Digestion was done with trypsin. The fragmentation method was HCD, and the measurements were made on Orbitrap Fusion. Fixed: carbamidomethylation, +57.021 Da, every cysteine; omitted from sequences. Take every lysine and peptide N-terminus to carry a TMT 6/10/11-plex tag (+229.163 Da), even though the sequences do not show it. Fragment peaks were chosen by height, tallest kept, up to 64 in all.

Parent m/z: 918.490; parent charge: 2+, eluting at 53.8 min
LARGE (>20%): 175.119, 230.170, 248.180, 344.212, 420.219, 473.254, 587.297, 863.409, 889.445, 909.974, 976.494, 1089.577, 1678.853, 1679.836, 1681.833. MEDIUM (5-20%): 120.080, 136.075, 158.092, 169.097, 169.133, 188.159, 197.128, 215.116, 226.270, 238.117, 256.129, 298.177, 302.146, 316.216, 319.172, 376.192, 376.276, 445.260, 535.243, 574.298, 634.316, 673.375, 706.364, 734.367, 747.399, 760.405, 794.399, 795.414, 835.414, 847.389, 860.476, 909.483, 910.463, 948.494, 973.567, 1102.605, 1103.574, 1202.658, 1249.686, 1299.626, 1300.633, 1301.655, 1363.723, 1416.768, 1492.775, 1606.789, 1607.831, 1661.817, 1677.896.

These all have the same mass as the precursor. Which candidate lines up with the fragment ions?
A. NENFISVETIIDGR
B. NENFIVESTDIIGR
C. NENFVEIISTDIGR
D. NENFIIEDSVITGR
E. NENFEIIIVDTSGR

NENFEIIIVDTSGR, listed as E. Matched b and y ions by option: 9 for A, 9 for B, 9 for C, 11 for D and 21 for E.

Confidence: 99%
Peaks accounted for: 175.119 y1, 319.172 y3, 420.219 y4, 535.243 y5, 634.316 y6, 747.399 y7, 860.476 y8, 973.567 y9, 1102.605 y10, 1249.686 y11, 1363.723 y12, 1492.775 y13, 344.212 b1, 473.254 b2, 587.297 b3, 734.367 b4, 863.409 b5, 976.494 b6, 1089.577 b7, 1202.658 b8, 1416.768 b10, 158.092 y1-NH3, 215.116 y2-NH3, 302.146 y3-NH3, 316.216 a1, 445.260 a2, 835.414 a5, 948.494 a6, 909.483 prec-H2O^2, 909.974 prec-NH3^2, 120.080 imm F, 230.170 whole tag